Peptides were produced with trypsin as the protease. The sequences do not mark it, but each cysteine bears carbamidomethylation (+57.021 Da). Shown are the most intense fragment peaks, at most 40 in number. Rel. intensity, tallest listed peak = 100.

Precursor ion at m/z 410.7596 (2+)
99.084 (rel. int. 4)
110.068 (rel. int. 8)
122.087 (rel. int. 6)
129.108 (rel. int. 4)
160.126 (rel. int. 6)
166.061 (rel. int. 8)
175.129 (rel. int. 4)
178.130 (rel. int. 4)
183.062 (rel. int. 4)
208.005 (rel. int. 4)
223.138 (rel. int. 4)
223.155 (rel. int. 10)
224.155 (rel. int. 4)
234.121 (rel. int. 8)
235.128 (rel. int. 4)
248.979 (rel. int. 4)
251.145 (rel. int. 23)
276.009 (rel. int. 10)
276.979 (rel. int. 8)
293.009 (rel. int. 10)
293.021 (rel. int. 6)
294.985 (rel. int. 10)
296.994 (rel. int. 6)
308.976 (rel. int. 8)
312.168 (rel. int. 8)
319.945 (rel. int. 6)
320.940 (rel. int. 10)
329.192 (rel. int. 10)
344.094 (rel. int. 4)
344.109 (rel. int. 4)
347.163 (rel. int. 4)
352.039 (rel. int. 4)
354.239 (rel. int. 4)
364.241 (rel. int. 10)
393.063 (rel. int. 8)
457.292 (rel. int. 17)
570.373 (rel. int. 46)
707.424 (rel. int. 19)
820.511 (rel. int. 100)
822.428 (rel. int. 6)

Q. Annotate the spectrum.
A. {"y3 +PGR": 329.192, "y4 +K": 457.292, "y5 +L": 570.373, "y6 +H": 707.424, "b2 +LH": 251.145, "b3 +L": 364.241, "y3-NH3": 312.168, "a2": 223.155, "prec": 820.511}

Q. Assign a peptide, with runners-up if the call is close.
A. {"LHLKPGR": "secure"}

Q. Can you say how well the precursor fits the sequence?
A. Calculated m/z: 410.7612; error: -4.0 ppm.